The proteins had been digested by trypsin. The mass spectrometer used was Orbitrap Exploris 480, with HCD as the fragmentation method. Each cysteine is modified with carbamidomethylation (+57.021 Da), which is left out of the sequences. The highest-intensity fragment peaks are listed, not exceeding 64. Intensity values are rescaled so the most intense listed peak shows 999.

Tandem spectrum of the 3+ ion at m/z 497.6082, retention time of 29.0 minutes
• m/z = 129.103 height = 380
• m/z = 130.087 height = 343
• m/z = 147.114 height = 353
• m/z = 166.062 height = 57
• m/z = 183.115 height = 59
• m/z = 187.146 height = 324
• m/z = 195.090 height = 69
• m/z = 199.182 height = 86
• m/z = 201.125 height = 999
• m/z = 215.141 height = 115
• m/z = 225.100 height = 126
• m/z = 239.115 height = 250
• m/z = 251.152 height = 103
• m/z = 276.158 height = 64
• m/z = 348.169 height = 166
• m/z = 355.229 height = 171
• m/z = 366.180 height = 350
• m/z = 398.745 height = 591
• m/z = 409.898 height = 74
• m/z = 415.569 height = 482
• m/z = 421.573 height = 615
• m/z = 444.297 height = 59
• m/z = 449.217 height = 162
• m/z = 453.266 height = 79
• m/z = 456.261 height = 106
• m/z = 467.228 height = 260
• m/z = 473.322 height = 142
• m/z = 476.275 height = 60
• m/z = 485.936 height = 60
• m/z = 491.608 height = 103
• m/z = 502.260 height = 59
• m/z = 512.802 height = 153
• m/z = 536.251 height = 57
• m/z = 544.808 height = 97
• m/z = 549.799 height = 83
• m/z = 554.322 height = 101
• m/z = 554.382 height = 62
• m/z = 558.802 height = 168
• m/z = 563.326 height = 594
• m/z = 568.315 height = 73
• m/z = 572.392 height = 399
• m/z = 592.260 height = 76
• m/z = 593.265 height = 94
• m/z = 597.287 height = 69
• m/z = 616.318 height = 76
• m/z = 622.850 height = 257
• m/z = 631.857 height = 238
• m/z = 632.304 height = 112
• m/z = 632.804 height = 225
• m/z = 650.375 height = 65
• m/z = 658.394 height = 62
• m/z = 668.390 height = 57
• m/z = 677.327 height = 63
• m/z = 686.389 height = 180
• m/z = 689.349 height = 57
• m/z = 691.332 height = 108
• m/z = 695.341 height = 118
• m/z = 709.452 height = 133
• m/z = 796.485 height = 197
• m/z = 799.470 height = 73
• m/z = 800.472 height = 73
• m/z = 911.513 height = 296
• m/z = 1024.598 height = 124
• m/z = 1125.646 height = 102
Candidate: DLHTLDSHVRGIK
Est. probability: 99%
Modifications: none; Molecular formula: C64H107N21O20; Theoretical neutral mass: 1489.8001 Da; Matched intensity: 72%; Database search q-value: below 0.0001; Neutral mass: 1489.803 Da
Peak assignments: 129.10: y(1)-H2O; 130.09: y(1)-NH3; 147.11: y(1); 187.15: int. TL-CO; 201.13: a(2); 215.14: int. TL; 225.10: int. SH; 239.12: int. HT; 251.15: int. LH; 355.23: y(6)++; 366.18: b(3); 398.75: y(7)++; 421.57: y(11)+++; 449.22: b(4)-H2O; 456.26: y(8)++; 467.23: b(4); 473.32: y(4); 491.61: p-H2O+++; 512.80: y(9)++; 554.32: y(10)-H2O++; 563.33: y(10)++; 572.39: y(5); 616.32: b(11)++; 622.85: y(11)-H2O++; 631.86: y(11)++; 677.33: b(6)-H2O; 695.34: b(6); 709.45: y(6); 796.49: y(7); 911.51: y(8); 1024.60: y(9); 1125.65: y(10)